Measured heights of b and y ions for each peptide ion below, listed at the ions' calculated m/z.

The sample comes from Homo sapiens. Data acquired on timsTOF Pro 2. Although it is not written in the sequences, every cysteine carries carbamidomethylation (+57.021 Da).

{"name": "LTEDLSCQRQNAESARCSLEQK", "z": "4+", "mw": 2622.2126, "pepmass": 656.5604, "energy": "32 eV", "peak_list": [[404.21, 92, "y3"], [517.30, 58, "y4"], [604.29, 83, "y10++"], [696.83, 100, "y12++"], [764.36, 50, "y6"], [1026.47, 65, "y17++"], [1078.53, 54, "y9"], [1278.61, 24, "y11"]]}

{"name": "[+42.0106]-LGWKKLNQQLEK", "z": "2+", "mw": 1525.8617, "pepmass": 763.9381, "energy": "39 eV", "peak_list": [[276.16, 100, "y2"], [389.24, 86, "y3"], [517.30, 37, "y4"], [759.40, 49, "y6"], [872.48, 43, "y7"], [882.52, 60, "b7"], [1010.58, 73, "b8"], [1138.64, 47, "b9"], [1251.72, 58, "b10"], [1314.75, 24, "y10"], [1380.76, 53, "b11"]]}

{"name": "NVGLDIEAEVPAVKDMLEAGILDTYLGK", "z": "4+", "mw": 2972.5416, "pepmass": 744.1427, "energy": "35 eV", "peak_list": [[271.14, 66, "b3"], [317.22, 51, "y3"], [499.25, 68, "b5"], [581.33, 52, "y5"], [612.34, 96, "b6"], [696.36, 53, "y6"], [741.38, 36, "b7"], [775.91, 38, "b15++"], [809.44, 23, "y7"], [812.41, 43, "b8"], [897.97, 47, "b17++"], [922.52, 62, "y8"], [941.46, 15, "b9"], [967.52, 100, "y18++"], [979.55, 65, "y9"], [1026.52, 60, "b20++"], [1050.58, 72, "y10"], [1083.06, 87, "b21++"], [1117.09, 91, "y21++"], [1179.63, 41, "y11"], [1181.61, 56, "y22++"], [1208.62, 8, "b12"]]}